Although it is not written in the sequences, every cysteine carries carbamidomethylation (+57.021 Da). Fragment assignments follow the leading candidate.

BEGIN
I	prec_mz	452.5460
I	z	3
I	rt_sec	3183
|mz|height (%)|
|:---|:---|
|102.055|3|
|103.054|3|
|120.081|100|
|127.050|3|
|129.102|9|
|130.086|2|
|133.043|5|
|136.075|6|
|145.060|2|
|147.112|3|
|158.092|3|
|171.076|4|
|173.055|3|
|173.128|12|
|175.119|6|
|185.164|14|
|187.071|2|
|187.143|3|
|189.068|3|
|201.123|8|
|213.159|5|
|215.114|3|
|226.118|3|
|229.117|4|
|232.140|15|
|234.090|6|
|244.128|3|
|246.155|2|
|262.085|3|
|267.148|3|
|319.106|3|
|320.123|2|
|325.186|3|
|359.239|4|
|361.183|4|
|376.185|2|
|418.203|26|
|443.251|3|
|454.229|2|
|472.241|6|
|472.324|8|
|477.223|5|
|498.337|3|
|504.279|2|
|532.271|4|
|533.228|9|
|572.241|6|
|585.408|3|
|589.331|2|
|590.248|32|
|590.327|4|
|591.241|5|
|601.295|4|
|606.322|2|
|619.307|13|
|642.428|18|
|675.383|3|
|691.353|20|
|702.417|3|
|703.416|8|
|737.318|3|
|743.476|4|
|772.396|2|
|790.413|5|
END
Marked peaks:
175.119	y1
232.140	y2
361.183	y3
418.203	y4
533.228	y5
590.248	y6
737.318	y7
244.128	b2
472.241	b4
619.307	b5
158.092	y1-NH3
215.114	y2-NH3
572.241	y6-H2O
226.118	b2-H2O
325.186	b3-H2O
454.229	b4-H2O
601.295	b5-H2O
145.060	GD-CO internal
173.055	GD internal
187.071	GE internal
201.123	VE-CO internal
229.117	VE internal
320.123	FGD internal
376.185	VEF internal
504.279	KVEF internal
102.055	E immonium
120.081	F immonium
Match: DKVEFFGDGEGR
Estimated confidence: very strong, 99%
Also possible: none
Modifications: none
Mass error: +0.6 ppm
Matched intensity: 58%
Order taken from the database: D1-K2, V3-E4

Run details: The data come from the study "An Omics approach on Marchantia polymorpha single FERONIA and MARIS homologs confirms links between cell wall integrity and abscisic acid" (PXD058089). This one is from Marchantia polymorpha. Recorded for this sample: run type: fraction series; material: thallus with rhizoids; pooled conditions: Tak-1, Tak-2, Mpfer-1, Mpmri-1; extract: strong cation exchange fractionation; fraction: SCX fraction 8. Protein cleavage by trypsin. Spectra from Q Exactive Plus, fragmentation method HCD.